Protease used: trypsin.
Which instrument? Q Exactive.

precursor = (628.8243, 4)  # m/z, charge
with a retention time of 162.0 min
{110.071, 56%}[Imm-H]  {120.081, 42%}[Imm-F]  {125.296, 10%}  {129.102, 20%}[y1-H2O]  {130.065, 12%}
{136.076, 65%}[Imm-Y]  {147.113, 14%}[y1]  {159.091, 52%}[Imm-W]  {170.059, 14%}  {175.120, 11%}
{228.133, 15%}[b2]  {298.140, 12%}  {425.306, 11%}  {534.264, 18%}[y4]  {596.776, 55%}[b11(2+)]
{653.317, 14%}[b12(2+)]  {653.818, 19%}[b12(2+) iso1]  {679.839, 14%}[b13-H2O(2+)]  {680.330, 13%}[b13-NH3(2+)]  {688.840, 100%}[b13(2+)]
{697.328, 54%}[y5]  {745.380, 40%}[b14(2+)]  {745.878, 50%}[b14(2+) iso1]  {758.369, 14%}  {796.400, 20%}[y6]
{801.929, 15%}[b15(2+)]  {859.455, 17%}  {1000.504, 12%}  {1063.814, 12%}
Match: LNFHTGNVGDHIALLNVYNSWK
Probability correct: 90%
Modified residues: none | Chemical formula: C115H170N32O32 | Mass error: +0.9 ppm | Matched intensity: 84% | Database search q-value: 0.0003 | Measured neutral mass: 2511.268 Da | Order not shown by the fragments: L1-N2, F3-H11, N19-W21